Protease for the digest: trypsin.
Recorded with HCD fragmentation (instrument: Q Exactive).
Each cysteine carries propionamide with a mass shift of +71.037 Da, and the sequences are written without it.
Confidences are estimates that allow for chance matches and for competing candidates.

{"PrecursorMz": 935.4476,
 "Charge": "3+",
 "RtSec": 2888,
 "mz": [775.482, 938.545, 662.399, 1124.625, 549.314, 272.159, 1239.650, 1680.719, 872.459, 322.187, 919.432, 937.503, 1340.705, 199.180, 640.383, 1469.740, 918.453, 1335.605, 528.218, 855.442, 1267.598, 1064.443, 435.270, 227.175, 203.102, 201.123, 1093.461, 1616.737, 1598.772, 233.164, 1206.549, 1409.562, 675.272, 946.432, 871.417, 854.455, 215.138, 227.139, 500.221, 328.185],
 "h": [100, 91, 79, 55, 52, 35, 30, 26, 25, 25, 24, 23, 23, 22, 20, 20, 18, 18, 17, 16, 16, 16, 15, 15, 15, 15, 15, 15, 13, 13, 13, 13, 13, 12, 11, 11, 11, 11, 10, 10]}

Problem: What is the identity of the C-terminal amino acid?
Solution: Arginine, R.

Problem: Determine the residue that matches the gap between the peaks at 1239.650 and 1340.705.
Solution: For a gap of 101.055, the match is threonine (T), with residue mass 101.048.

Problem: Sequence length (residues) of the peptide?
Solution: It contains 23 residues.

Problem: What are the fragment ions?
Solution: y2 +FR 322.187 | y3 +L 435.270 | y4 +N 549.314 | y5 +L 662.399 | y6 +L 775.482 | y7 +Y 938.545 | y8 +W 1124.625 | y9 +D 1239.650 | y10 +T 1340.705 | y11 +E 1469.740 | y12 +E 1598.772 | b3 +SAI 272.159 | b9 946.432 | b10 +M(ox) 1093.461 | b11 +L 1206.549 | b12 +E 1335.605 | b15 +ETD 1680.719 | int LL-CO 199.180 | int LL 227.175

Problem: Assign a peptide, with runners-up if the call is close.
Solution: SAIFGGEHFM(ox)LEETDWYLLNLFR
Probability: 0.98

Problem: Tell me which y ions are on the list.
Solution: y2, y3, y4, y5, y6, y7, y8, y9, y10, y11 and y12.

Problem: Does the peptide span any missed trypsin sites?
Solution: None were missed.

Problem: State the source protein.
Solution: Prenylcysteine oxidase 1-like (PCYOX1L, Q8NBM8), residues 110 to 132.